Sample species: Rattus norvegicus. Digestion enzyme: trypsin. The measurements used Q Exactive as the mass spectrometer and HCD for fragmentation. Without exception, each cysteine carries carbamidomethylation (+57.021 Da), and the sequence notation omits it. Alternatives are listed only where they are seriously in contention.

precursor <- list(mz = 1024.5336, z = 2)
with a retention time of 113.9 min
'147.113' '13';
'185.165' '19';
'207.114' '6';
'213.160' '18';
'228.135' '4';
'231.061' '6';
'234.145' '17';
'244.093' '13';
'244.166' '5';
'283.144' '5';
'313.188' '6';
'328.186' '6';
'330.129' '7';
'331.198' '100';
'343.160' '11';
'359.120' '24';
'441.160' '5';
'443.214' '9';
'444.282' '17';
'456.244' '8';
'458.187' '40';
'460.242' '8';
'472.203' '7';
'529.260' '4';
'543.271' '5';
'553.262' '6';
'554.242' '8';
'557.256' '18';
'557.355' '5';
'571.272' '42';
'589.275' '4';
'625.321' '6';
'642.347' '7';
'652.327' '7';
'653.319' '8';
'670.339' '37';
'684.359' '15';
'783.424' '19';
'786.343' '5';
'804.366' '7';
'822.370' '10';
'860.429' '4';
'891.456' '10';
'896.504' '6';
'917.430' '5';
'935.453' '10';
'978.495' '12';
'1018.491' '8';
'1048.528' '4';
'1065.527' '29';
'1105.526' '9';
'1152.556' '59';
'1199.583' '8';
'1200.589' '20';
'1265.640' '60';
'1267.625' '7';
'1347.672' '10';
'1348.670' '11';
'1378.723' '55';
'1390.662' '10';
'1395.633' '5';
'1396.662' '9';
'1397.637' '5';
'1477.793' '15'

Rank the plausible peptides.
IVDDQVILSSSSSCLLPSK 0.99

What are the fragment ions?
y1+ at 147.113, a2+ at 185.165, b2+ at 213.160, int(QV) at 228.135, int(DD) at 231.061, y2+ at 234.145, int(DQ) at 244.093, y3-H2O+ at 313.188, b3+ at 328.186, int(VDD) at 330.129, y3+ at 331.198, int(DQV) at 343.160, int(DDQ) at 359.120, b4+ at 443.214, y4+ at 444.282, int(DQVI) at 456.244, int(VDDQ) at 458.187, b5-H2O+ at 553.262, b5-NH3+ at 554.242, b5+ at 571.272, a6+ at 642.347, b6-H2O+ at 652.327, b6-NH3+ at 653.319, b6+ at 670.339, b7+ at 783.424, y8+ at 891.456, b8+ at 896.504, y9+ at 978.495, y10+ at 1065.527, y11+ at 1152.556, y12+ at 1265.640, y13+ at 1378.723, y14+ at 1477.793

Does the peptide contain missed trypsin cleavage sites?
The peptide contains none.

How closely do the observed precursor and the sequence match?
Computed m/z 1024.5326, giving +0.9 ppm error.

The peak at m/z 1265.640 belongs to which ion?
The peak at m/z 1265.640 is the ion y12+, which here means the last 12 residues (LSSSSSCLLPSK), charge 1+.